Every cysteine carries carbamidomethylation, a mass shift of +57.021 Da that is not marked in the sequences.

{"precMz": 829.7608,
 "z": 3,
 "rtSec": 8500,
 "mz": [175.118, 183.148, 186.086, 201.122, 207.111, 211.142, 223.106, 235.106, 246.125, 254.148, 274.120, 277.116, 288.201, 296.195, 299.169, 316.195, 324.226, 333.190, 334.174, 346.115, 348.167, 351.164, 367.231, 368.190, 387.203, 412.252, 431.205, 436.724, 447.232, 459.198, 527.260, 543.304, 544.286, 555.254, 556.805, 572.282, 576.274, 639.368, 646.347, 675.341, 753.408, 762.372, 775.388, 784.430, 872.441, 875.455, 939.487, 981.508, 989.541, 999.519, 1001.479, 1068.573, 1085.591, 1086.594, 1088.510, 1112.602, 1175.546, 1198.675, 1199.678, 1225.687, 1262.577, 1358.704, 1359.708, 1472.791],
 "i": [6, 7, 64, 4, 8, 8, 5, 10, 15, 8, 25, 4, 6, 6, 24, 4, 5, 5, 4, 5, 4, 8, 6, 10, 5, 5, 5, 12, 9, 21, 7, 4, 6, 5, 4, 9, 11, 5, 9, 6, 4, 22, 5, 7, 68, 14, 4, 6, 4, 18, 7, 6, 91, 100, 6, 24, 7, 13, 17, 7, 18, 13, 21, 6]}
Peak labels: 175.118: y1 | 288.201: y2 | 646.347: y5 | 775.388: y6 | 872.441: y7 | 436.724: y7++ | 1001.479: y8 | 1088.510: y9 | 1175.546: y10 | 1262.577: y11 | 235.106: b2 | 334.174: b3 | 784.430: b7 | 999.519: b9 | 1112.602: b10 | 556.805: b10++ | 1225.687: b11 | 981.508: b9-H2O | 207.111: a2
Interpretation: SFVISHITNILSSSEPETQELR (prob. 99%)
PTMs: none
Formula: C108H175N29O38
Precursor error: -1.9 ppm
Matched intensity: 27%
Source protein: Vitellogenin domain-containing protein (apobb.1, A0A671W882)

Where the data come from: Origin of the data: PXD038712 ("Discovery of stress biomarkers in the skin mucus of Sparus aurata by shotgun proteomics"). Sample source (organism): Sparus aurata. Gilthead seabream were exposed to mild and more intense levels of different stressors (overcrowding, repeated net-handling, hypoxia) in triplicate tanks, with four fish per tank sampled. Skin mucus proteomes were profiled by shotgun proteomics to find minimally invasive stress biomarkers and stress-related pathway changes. Sample conditions: material: skin mucus; treatment: hypoxia. Protein digestion was performed with trypsin. Which instrument? Q Exactive.